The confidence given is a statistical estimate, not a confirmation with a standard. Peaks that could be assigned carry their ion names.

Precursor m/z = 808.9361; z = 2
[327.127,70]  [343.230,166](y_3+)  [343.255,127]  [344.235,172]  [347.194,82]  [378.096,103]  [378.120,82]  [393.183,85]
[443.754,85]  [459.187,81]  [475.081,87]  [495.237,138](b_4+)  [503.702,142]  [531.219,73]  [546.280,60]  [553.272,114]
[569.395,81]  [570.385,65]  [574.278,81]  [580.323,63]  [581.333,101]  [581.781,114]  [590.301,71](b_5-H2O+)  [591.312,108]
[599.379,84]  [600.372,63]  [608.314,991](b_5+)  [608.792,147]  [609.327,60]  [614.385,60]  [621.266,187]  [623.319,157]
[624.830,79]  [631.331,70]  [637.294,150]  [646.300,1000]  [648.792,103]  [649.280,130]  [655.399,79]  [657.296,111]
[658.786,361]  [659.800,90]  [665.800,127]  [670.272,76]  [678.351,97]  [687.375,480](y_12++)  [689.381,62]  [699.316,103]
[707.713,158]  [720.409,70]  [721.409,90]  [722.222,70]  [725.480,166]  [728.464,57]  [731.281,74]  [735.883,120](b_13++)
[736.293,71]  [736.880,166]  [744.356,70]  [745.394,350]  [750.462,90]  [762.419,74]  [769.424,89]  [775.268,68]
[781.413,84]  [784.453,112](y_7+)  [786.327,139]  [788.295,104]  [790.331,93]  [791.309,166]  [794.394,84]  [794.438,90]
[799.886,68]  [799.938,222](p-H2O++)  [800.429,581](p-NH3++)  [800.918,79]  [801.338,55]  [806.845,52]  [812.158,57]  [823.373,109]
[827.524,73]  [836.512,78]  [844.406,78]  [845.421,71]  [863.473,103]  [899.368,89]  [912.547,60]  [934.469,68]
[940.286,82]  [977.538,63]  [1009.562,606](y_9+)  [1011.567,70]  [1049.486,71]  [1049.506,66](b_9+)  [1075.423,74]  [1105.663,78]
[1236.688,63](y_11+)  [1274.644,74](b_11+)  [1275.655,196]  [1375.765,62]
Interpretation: KDHNIPQESPKPVK
Confidence: 99%
Next best: n/a
Modified residues: none | Matched intensity: 28% | Bonds covered: 8 of 13 | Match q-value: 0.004 | Residues whose order the peaks leave open: K1-D2, P6-Q7, E8-S9, P10-K11, P12-V13

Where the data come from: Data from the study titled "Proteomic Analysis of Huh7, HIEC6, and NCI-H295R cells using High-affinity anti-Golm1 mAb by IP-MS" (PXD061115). Sampled organism(s): Homo sapiens. Sample conditions: strain: NCI-H295R; treatment: control IgG pull-down; extract: immunoprecipitation. The protease here was trypsin. The measurements were made on Bruker Daltonics timsTOF series.